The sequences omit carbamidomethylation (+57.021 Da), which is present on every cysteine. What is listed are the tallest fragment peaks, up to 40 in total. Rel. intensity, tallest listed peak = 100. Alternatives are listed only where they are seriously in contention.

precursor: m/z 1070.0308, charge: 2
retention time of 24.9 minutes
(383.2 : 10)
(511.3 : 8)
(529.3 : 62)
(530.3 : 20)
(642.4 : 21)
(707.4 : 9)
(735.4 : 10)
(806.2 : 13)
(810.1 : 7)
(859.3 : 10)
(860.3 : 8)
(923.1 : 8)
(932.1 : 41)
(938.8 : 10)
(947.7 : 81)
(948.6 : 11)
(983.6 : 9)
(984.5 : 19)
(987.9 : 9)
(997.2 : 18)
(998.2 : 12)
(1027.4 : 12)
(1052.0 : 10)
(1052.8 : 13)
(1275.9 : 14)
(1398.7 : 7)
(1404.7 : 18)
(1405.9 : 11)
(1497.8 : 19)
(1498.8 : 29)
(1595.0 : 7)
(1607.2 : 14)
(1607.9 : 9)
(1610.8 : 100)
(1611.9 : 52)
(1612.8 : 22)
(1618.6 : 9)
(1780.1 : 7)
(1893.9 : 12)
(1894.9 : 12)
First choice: FEKQSDEYKNEVLPADVK
Conf.: 0.99
Chemical formula: C95H147N23O33
Matched intensity: 71%
Bonds covered: 9 of 17
Organism: Bacillus subtilis
Fragment ions:
- 529.3: y5
- 642.4: y6
- 984.5: y9
- 1275.9: y11
- 1404.7: y12
- 932.1: y16^2
- 735.4: b6
- 1027.4: b8
- 1398.7: b11
- 1497.8: b12
- 1610.8: b13
- 806.2: b13^2
- 1893.9: b16
- 947.7: b16^2
- 511.3: y5-H2O
- 923.1: y16-H2O^2
- 707.4: a6
- 530.3: y5 13C
- 1405.9: y12 13C
- 1611.9: b13 13C
- 1894.9: b16 13C

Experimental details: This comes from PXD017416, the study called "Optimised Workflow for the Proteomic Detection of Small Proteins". The sample was taken from Bacillus subtilis subsp. subtilis str. 168. Experimental condition: strain: 168 trp+; material: cells (intracellular proteins); extract: Arg-C digest; method: LTQ Orbitrap Elite, CID. Tandem mass spectra were obtained by CID. Fragment tolerance: 0.5 m/z.